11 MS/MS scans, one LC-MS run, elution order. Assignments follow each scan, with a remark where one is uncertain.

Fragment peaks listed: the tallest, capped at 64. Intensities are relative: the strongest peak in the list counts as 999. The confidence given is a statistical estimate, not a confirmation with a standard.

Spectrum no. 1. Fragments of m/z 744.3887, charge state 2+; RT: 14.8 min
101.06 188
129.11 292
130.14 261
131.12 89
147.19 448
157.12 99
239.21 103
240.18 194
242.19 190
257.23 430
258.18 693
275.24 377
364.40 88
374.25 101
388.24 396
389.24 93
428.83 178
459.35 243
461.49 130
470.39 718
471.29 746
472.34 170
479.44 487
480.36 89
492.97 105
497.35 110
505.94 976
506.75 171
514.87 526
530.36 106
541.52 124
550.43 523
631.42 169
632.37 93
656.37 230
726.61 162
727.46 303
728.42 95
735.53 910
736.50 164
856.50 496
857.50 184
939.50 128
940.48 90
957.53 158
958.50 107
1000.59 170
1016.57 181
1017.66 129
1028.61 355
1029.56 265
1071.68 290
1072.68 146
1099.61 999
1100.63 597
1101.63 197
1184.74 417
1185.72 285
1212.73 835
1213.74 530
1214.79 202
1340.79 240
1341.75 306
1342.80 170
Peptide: RAAGDGQAETAALQK with an M+1 precursor [99%]
Modified residues: none; Monoisotopic mass: 1485.7536 Da; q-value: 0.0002; From protein: G protein gamma domain-containing protein (TGME49_252880, S8FDT0); Location: 931-945; Measured neutral mass: 1486.763 Da (M+1 peak)
Assigned peaks: a1 or y1-18 129.11 | y1 147.19 | y2-18 257.23 | y2 275.24 | b8^2+ 364.40 | y3 388.24 | y3 isotope 389.24 | b9^2+ 428.83 | y4 459.35 | b5 471.29 | b5 isotope 472.34 | b10^2+ 479.44 | b11^2+ 514.87 | y5 530.36 | b12^2+ 550.43 | y6 631.42 | y6 isotope 632.37 | b7 656.37 | b8 727.46 | b8 isotope 728.42 | b9 856.50 | b9 isotope 857.50 | b10-18 939.50 | b10 957.53 | b10 isotope 958.50 | a11 1000.59 | y10 1016.57 | y10 isotope 1017.66 | b11 1028.61 | b11 isotope 1029.56 | b12 1099.61 | b12 isotope 1100.63 | b13 1212.73 | b13 isotope 1213.74 | b14 1340.79

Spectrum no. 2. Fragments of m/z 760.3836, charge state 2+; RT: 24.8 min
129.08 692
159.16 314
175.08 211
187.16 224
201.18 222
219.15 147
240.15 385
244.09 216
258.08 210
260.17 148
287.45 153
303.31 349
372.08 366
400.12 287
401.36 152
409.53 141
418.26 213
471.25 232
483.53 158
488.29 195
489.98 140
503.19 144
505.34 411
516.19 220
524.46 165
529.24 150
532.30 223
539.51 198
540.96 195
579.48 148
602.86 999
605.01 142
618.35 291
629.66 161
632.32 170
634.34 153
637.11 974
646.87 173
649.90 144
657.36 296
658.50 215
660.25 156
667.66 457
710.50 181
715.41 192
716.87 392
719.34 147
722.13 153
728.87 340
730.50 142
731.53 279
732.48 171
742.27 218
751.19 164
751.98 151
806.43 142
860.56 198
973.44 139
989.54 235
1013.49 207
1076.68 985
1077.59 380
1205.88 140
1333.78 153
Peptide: SVEKSEELLSN[Deamidated]GAR [95%]
Modified residues: deamidation on N11; Monoisotopic mass: 1518.7526 Da; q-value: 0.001; From protein: Uncharacterized protein (TGME49_268830, S8F0X4); Location: 127-140; Measured neutral mass: 1518.753 Da
Assigned peaks: a2 159.16 | y1 175.08 | b2 187.16 | y3 303.31 | y4 418.26 | y5-17 488.29 | y5 505.34 | y11^2+ 602.86 | y6 618.35 | a6 632.32 | y12^2+ 667.66 | y13^2+ 716.87 | y7 731.53 | y7 isotope 732.48 | y8 860.56 | y9 989.54 | y10 1076.68 | y10 isotope 1077.59 | y12 1333.78

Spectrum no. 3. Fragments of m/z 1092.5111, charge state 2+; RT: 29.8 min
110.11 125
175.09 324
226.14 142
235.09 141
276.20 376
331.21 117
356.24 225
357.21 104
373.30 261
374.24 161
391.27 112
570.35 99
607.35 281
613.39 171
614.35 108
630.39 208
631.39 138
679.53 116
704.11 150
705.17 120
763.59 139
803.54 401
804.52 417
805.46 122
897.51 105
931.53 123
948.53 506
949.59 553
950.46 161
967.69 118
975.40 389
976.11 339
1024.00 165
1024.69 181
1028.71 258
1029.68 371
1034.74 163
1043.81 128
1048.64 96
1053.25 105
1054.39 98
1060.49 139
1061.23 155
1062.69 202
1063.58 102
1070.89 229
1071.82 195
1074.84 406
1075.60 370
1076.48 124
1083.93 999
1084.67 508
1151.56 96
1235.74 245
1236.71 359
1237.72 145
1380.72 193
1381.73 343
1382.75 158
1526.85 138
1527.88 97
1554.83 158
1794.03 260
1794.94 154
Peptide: HPRPSLDTESDNGFPQETR with an M+1 precursor [95%]
Modified residues: none; Monoisotopic mass: 2182.0039 Da; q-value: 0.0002; From protein: Uncharacterized protein (TGME49_234250, S8ETW5); Location: 907-925; Measured neutral mass: 2183.008 Da (M+1 peak)
Assigned peaks: y1 175.09 | b2 235.09 | y2 276.20 | b3-18 373.30 | b3 391.27 | y5-17 613.39 | y5 630.39 | b13^2+ 704.11 | b7 803.54 | y8-17 931.53 | y8 948.53 | y17^2+ 975.40 | y9 1063.58 | prec-17^2+ 1083.93 | b11 1235.74 | y12 1380.72

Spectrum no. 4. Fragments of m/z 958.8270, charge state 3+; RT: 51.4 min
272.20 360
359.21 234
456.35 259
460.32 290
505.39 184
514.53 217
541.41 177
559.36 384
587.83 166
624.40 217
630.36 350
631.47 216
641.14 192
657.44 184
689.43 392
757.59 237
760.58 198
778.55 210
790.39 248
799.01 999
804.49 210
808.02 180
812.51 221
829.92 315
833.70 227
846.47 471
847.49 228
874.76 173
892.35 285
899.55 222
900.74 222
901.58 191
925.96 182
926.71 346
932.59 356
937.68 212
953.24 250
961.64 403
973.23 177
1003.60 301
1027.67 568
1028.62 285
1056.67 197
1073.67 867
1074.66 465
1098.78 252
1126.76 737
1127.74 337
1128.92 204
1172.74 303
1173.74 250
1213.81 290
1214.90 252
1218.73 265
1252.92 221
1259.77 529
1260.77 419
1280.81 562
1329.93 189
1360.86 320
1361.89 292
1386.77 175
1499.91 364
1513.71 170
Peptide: SIVRPASTSQVSN[Deamidated]GQTSVINSEAVTSPR with an M+1 precursor [55%]; alternatively SIVRPASTSQVSNGQTSVIN[Deamidated]SEAVTSPR with an M+1 precursor [35%]
From protein: Uncharacterized protein (TGME49_311770, S8GCF2); Location: 1976-2003; Measured neutral mass: 2873.459 Da (M+1 peak)
Assigned peaks, assuming the first: y2 272.20 | y3 359.21 | b4 456.35 | y4 460.32 | b10^2+ 514.53 | y5-18 541.41 | y5 559.36 | b6 624.40 | y6 630.36 | b15^2+ 757.59 | b16-18^2+ 799.01 | b16^2+ 808.02 | b8 812.51 | y8 846.47 | y8 isotope 847.49 | y17^2+ 874.76 | b9 899.55 | b10 1027.67 | b10 isotope 1028.62 | y10-17 1056.67 | y10 1073.67 | y10 isotope 1074.66 | b11 1126.76 | b11 isotope 1127.74 | y11 1172.74 | y11 isotope 1173.74 | b12 1213.81 | b12 isotope 1214.90 | y12 1259.77 | y12 isotope 1260.77 | y13 1360.86 | y13 isotope 1361.89

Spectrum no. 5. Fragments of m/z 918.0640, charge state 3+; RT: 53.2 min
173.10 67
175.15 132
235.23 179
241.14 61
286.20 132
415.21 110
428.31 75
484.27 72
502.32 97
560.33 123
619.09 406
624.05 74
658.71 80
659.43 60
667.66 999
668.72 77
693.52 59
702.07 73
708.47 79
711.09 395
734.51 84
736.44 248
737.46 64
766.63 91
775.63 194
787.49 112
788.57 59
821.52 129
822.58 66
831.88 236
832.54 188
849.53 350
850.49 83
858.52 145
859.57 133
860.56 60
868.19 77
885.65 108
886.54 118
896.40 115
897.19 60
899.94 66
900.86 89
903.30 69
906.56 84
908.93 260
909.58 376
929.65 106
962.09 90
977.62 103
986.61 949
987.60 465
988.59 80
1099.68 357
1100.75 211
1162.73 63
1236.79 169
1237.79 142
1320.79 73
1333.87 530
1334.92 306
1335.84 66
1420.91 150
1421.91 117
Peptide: EGEEGNAAASSASAAGAAESFGPGDHFEK with an M+1 precursor [50%]
Measured neutral mass: 2751.170 Da (M+1 peak)
Assigned peaks: y7^2+ or b9^2+ 415.21 | b5-18 484.27 | b5 or b11^2+ 502.32 | y4 560.33 | y8 886.54 | y19-18^2+ 909.58 | y20^2+ or b22^2+ 962.09 | y12 1320.79

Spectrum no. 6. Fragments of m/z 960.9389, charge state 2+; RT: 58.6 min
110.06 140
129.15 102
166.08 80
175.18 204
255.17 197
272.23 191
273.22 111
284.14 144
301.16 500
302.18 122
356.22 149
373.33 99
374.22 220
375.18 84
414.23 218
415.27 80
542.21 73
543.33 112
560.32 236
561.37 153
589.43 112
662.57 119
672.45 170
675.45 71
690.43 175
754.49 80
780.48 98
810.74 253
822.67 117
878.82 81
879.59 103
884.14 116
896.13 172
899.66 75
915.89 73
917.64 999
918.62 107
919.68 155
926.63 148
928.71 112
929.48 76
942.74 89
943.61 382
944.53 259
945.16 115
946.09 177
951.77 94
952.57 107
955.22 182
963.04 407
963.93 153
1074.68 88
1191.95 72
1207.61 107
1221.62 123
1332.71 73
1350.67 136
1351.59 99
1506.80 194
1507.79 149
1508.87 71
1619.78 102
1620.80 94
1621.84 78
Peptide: YHLGVEFDHFDADAQR with an M+1 precursor [99%]
Modified residues: none; Monoisotopic mass: 1918.8598 Da; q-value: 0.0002; From protein: 2-oxoglutarate dehydrogenase, mitochondrial (TGME49_244200, S8F732); Location: 421-436; Measured neutral mass: 1919.863 Da (M+1 peak)
Assigned peaks: immonium H 110.06 | y1 175.18 | b2-17 284.14 | b2 301.16 | y3-18 356.22 | y3 374.22 | b3 414.23 | b3 isotope 415.27 | y5-17 543.33 | y5 560.32 | y6 675.45 | b8-18 943.61 | b8-18 isotope 944.53 | prec-18^2+ 951.77 | y10 1221.62 | y11 1350.67 | y11 isotope 1351.59 | y13 1506.80 | y13 isotope 1507.79 | y14 1619.78 | y14 isotope 1620.80

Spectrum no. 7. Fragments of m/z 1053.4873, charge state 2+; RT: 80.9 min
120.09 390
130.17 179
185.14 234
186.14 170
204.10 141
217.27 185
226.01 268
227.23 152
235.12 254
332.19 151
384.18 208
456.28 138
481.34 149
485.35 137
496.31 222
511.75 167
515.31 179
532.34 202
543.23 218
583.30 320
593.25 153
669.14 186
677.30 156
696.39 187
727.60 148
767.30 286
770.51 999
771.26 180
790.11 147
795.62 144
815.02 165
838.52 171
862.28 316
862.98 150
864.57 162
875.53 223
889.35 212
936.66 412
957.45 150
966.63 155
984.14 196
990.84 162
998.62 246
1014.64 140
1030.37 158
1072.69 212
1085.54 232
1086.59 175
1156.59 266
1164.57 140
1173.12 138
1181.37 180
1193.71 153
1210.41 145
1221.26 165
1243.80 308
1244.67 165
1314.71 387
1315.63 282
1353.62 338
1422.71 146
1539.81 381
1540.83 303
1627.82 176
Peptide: FSFPSPQASASC[Carbamidomethyl]AALSSFDK with an M+1 precursor [99%]
Modified residues: carbamidomethylation on C12; Monoisotopic mass: 2103.9572 Da; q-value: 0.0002; From protein: Kelch repeat and K+ channel tetramerisation domain containing protein (TGME49_262150, S8F4L7); Location: 9-28; Measured neutral mass: 2104.960 Da (M+1 peak)
Assigned peaks: y1-17 130.17 | b2-18 217.27 | b2 235.12 | y4 496.31 | y10^2+ 543.23 | y5 583.30 | y6 696.39 | y15^2+ 770.51 | y8 838.52 | y17^2+ or b8 862.28 | y9 998.62 | y10 1085.54 | y10 isotope 1086.59 | y11 1156.59 | y12 1243.80 | y12 isotope 1244.67 | y13 1314.71 | y13 isotope 1315.63 | y15 1539.81 | y15 isotope 1540.83

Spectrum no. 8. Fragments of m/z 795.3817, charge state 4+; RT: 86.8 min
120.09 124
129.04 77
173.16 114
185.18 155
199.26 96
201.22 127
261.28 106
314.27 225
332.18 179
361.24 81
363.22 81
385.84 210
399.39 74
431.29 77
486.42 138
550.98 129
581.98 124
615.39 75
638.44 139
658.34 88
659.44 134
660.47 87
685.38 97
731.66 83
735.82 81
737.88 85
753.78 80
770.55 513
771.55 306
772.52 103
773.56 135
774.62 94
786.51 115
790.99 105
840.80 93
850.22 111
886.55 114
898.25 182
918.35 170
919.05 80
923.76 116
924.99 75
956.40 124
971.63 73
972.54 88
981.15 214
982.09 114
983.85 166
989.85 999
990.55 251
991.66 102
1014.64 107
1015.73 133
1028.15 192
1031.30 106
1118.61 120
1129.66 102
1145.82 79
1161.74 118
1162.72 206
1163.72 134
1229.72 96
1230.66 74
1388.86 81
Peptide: SDRDGPPYTEVDFLDQLGSLSDPPEGSRK with an M+1 precursor [99%]
Modified residues: none; Monoisotopic mass: 3176.4898 Da; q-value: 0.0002; From protein: Uncharacterized protein (TGME49_274120, S8GJQ7); Location: 134-162; Measured neutral mass: 3177.498 Da (M+1 peak)
Assigned peaks: immonium F 120.09 | y1-18 129.04 | b7^2+ 363.22 | y7^2+ 385.84 | y12^2+ 615.39 | y14^2+ 735.82 | y7 770.55 | y7 isotope 771.55 | prec-18^4+ 790.99 | y16^2+ 850.22 | b16^2+ 918.35 | y17^2+ 923.76 | y9 972.54 | y18^2+ 981.15 | b10 1118.61 | y21^2+ 1145.82 | y12 1229.72 | y12 isotope 1230.66

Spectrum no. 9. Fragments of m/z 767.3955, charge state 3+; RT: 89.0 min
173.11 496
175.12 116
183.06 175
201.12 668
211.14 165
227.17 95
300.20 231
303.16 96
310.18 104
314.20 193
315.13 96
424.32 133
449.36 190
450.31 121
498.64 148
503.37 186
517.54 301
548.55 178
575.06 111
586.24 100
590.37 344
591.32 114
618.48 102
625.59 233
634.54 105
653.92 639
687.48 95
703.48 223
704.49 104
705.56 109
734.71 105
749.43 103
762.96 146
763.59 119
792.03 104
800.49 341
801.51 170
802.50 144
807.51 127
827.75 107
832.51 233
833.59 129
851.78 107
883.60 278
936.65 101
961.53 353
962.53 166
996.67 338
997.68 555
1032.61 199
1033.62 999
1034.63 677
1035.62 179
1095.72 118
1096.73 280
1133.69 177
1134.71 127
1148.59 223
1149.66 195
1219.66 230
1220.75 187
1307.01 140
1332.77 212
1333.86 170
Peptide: TLHFMGLPVVATAEELSAEQR with an M+1 precursor [99%]
Modified residues: none; Monoisotopic mass: 2298.1678 Da; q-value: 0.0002; From protein: Uncharacterized protein (TGME49_234270, S8GEH3); Location: 989-1009; Measured neutral mass: 2299.165 Da (M+1 peak)
Assigned peaks: y1 175.12 | y2 303.16 | b8^2+ 449.36 | y4 503.37 | b10^2+ 548.55 | b11-18^2+ 575.06 | y5 590.37 | y5 isotope 591.32 | b12-18^2+ 625.59 | b12^2+ 634.54 | b6 687.48 | y6 703.48 | y6 isotope 704.49 | b14^2+ 734.71 | b7 800.49 | b7 isotope 801.51 | y7 832.51 | y7 isotope 833.59 | y8 961.53 | y8 isotope 962.53 | b9 996.67 | y9 1032.61 | b10 1095.72 | y10 1133.69 | y10 isotope 1134.71

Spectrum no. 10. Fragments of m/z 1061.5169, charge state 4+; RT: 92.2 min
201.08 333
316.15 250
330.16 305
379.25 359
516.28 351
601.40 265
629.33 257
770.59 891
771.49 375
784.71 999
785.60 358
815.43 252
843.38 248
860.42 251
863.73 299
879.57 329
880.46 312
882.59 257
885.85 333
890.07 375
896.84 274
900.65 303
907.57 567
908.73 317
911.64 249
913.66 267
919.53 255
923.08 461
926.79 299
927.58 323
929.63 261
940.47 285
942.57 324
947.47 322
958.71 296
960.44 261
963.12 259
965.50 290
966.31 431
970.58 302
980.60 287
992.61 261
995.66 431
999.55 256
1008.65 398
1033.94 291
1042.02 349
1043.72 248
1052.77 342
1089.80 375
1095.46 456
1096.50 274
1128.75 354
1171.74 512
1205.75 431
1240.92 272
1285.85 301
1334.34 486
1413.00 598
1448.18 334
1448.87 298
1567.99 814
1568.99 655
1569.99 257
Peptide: AEEEGIAC[Carbamidomethyl]VEM[Oxidation]IAGVGEGHVNYETIPSVIYTHPEIAGVGK with an M+1 precursor [85%]
Modified residues: carbamidomethylation on C8 and oxidation on M11; Monoisotopic mass: 4241.0297 Da; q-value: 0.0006; From protein: Dihydrolipoyl dehydrogenase (PDHE3II, S8F5G1); Location: 375-414; Measured neutral mass: 4242.038 Da (M+1 peak)
Assigned peaks: b2 201.08 | b3 330.16 | b5 516.28 | a6 601.40 | b6 629.33 | y8 770.59 | y8 isotope 771.49 | y15^2+ 784.71 | b8-17 843.38 | b8 860.42 | y25^3+ 890.07 | y9 907.57 | y9 isotope 908.73 | y26^3+ 923.08 | y10 1008.65 | y31^3+ 1095.46 | y11 1171.74 | y25^2+ 1334.34 | y28^2+ 1448.18 | y15 1567.99 | y15 isotope 1568.99

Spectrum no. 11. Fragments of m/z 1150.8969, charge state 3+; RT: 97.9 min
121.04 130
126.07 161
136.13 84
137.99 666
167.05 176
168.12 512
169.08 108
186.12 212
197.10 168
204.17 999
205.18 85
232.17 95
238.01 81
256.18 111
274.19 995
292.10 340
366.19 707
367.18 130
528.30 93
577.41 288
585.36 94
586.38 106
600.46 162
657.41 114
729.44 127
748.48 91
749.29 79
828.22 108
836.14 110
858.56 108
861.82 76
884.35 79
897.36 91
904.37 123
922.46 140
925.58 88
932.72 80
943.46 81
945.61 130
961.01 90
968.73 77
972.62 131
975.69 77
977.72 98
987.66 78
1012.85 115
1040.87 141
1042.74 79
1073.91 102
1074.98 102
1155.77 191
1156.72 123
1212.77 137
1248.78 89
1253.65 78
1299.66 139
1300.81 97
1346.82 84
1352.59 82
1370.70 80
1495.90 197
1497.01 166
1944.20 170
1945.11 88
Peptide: WLGVDPQEGSDSVPASLTDPVSGPLSEEPSIAGR with an M+1 precursor [90%]
Modified residues: none; Monoisotopic mass: 3448.6634 Da; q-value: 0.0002; From protein: non-specific serine/threonine protein kinase (ROP37, A0A125YK14); Location: 206-239; Measured neutral mass: 3449.669 Da (M+1 peak)
Assigned peaks: y2 232.17 | y6 600.46 | y7 729.44 | y15^2+ 748.48 | y8 858.56 | b8 925.58 | y9 945.61 | y21^2+ 1040.87 | y11 1155.77 | y11 isotope 1156.72 | y12 1212.77 | b12-18 1253.65 | y13 1299.66 | y13 isotope 1300.81 | b13 1370.70 | y15 1495.90 | y15 isotope 1497.01

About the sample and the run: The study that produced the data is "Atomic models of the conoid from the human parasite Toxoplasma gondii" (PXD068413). The sample analysed here came from Toxoplasma gondii. The sample was digested using trypsin. Acquisition instrument: Orbitrap Eclipse. Fragment masses are of low resolution, good to about 0.5 m/z.